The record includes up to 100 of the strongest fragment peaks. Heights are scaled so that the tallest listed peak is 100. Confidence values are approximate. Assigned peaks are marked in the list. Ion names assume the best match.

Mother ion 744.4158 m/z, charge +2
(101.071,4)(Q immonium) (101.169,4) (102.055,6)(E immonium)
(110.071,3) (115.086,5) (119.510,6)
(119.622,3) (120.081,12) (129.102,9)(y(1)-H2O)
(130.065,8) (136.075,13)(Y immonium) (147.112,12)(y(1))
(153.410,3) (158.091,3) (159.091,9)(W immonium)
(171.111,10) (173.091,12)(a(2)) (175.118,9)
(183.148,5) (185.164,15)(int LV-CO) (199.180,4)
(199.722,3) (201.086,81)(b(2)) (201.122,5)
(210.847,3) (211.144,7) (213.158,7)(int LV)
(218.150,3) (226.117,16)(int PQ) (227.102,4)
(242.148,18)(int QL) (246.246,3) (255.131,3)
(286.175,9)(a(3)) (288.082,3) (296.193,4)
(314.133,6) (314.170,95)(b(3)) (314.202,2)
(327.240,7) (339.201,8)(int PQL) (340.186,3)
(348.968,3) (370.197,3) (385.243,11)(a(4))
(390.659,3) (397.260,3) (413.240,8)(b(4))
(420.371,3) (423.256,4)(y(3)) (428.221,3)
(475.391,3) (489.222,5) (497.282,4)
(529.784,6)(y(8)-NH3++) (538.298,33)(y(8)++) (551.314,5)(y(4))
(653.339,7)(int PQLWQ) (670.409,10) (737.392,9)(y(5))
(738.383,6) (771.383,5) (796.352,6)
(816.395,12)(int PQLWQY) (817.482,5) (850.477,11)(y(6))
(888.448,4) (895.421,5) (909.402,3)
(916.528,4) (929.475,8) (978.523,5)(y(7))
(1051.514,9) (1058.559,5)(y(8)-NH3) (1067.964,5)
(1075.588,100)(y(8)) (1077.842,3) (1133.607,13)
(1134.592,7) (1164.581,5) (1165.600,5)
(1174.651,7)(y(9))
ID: AELVPQLWQYIK
Reliability: confident, 99%
Mods: none
Elemental formula: C72H110N16O18
Error: -0.9 ppm
Intensity explained: 67%
Bonds covered: 9 of 11
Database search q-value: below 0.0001
Source protein: HECT-type E3 ubiquitin transferase (AXG93_4625s1040, A0A176VT18)
Taxon: Marchantia polymorpha
Observed mass: 1486.817 Da

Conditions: The sample analysed here came from Marchantia polymorpha. Experimental condition: run type: fraction series; material: thallus with rhizoids; pooled conditions: Tak-1, Tak-2, Mpfer-1, Mpmri-1; extract: strong cation exchange fractionation; fraction: SCX fraction 8. enzyme=trypsin. Measured on Q Exactive Plus (HCD).